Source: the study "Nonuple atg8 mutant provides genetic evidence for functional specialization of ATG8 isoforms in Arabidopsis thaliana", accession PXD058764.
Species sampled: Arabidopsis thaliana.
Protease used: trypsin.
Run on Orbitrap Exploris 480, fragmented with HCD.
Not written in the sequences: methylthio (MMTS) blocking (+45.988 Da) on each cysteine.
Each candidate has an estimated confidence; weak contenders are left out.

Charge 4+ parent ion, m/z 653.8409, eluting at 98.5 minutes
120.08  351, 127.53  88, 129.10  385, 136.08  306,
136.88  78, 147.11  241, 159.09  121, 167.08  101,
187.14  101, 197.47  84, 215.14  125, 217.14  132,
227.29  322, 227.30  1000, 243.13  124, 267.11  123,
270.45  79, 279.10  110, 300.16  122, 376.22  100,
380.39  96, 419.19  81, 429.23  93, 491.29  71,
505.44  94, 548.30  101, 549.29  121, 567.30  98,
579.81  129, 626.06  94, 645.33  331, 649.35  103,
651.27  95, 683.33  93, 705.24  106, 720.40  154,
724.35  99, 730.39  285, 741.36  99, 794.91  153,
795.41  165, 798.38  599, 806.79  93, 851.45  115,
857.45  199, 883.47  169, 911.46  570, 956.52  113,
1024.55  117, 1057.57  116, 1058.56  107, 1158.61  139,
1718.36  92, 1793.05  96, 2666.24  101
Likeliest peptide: VVHEEFGILEGLMTTVHATTATQK
Confidence: 99%
Molecular formula: C115H186N30O37S
Precursor error: +1.1 ppm
Intensity explained: 57%
Cleavages seen: 15 of 23
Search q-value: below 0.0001
Precursor neutral mass: 2611.334 Da
Order not fixed by the main ion series: V1-F6, G11-L12, T20-A21, T22-Q23
Explained peaks:
* 798.38 = b7
* 911.46 = b8
* 129.10 = y1-H2O
* 120.08 = immonium F
* 645.33 = y12²⁺
* 730.39 = y14²⁺
* 147.11 = y1
* 857.45 = y8
* 883.47 = a8
* 795.41 = y15²⁺+i
* 720.40 = y7
* 794.91 = y15²⁺
* 1158.61 = y11
* 579.81 = y11²⁺
* 215.14 = internal LE-CO
* 243.13 = internal LE
* 267.11 = internal HE
* 300.16 = internal LEG
* 1024.55 = b9
* 1057.57 = y10
* 851.45 = y16²⁺
* 956.52 = y9
* 649.35 = y6
* 548.30 = y5
* 376.22 = y3
* 741.36 = b6
* 429.23 = y8²⁺